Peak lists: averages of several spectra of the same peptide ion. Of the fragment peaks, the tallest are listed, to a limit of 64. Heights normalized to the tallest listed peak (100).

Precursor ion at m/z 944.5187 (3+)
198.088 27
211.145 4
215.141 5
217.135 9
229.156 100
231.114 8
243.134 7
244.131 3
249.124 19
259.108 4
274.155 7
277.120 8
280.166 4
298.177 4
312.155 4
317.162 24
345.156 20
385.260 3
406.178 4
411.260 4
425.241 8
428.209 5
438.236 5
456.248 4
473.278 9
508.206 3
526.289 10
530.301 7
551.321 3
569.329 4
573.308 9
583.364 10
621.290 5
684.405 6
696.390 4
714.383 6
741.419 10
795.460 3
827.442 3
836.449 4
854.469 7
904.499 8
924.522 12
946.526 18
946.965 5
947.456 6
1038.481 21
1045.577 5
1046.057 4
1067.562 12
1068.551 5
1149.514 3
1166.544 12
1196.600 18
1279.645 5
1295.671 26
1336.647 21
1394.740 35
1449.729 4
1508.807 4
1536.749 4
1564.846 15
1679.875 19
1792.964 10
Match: IRTGRASPSLLDGIVVEYYGTPTPLR
Est. probability: 99%
Molecular formula: C127H207N35O38 | Intensity explained: 31% | Bonds covered: 13 of 25 | Residues whose order the peaks leave open: I1-S7, P8-L10, G13-I14, P22-T23, P24-R26
Interpreted peaks: 280.166 -> internal PSL-H2O, 298.177 -> internal PSL, 385.260 -> y3, 411.260 -> internal PSLL, 526.289 -> internal PSLLD, 583.364 -> y5, 684.405 -> y6, 741.419 -> y7, 904.499 -> y8, 1045.577 -> y19²⁺, 1046.057 -> b19²⁺, 1067.562 -> y9, 1068.551 -> y9 iso1, 1196.600 -> y10, 1295.671 -> y11, 1394.740 -> y12, 1564.846 -> y14, 1679.875 -> y15, 1792.964 -> y16

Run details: The biological source of the sample is Escherichia coli. Method used for fragmentation: HCD.